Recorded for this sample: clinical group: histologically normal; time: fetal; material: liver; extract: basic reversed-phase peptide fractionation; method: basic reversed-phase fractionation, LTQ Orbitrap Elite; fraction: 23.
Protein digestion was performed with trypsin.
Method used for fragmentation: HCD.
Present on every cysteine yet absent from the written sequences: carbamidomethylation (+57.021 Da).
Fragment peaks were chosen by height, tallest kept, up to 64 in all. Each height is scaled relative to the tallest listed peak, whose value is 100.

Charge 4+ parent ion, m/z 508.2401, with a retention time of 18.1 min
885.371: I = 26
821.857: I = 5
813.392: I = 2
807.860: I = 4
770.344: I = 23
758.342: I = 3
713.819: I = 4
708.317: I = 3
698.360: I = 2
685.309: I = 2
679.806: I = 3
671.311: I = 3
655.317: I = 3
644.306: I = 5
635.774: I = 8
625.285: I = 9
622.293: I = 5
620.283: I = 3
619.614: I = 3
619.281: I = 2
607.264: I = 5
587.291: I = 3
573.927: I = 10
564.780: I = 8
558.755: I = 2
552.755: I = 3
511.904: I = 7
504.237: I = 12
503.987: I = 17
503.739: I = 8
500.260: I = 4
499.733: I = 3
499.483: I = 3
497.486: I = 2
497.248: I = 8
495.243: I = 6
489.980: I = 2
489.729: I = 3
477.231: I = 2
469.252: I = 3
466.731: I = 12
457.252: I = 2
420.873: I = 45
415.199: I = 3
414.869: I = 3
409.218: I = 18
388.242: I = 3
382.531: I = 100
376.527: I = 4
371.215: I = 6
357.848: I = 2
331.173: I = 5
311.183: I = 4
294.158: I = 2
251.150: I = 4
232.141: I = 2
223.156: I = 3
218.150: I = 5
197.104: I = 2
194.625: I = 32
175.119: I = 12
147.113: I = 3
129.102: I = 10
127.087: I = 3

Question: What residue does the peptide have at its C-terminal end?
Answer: Residue: arginine (R).

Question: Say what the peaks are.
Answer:
- a2, 127.087
- y1, 175.119
- y3^2+, 194.625
- b3-NH3, 294.158
- b3, 311.183
- y6^2+, 331.173
- y3-NH3, 371.215
- y11^3+, 382.531
- y3, 388.242
- y8^2+, 409.218
- y12^3+, 420.873
- y9^2+, 466.731
- a5, 469.252
- b5, 497.248
- y4-NH3, 500.260
- parent-H2O^4+, 503.739
- parent-NH3^4+, 503.987
- parent-NH3^4+ isotope, 504.237
- y15^3+, 511.904
- y11-NH3^2+, 564.780
- y17^3+, 573.927
- y5-NH3, 587.291
- b12^2+, 607.264
- b19^3+, 619.281
- b19^3+ isotope, 619.614
- y12-NH3^2+, 622.293
- b13^2+, 635.774
- y6-NH3, 644.306
- b7, 655.317
- y13-NH3^2+, 679.806
- b14^2+, 685.309
- y14-NH3^2+, 708.317
- b15^2+, 713.819
- y15-H2O^2+, 758.342
- b8, 770.344
- b17^2+, 821.857
- b9, 885.371

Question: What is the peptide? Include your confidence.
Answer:
1. GPRGETGDDGRDGVGSEGRR [99%]

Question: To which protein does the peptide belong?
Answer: Collagen alpha-3(VI) chain (COL6A3, P12111), residues 2288 to 2307.

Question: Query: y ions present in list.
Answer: y1, y3, y6, y8, y9, y11, y12, y15 and y17.

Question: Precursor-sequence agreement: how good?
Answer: A theoretical m/z of 508.2403 puts the error at -0.4 ppm.

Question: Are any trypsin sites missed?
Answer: Missed after R3, R11 and R19; count 3.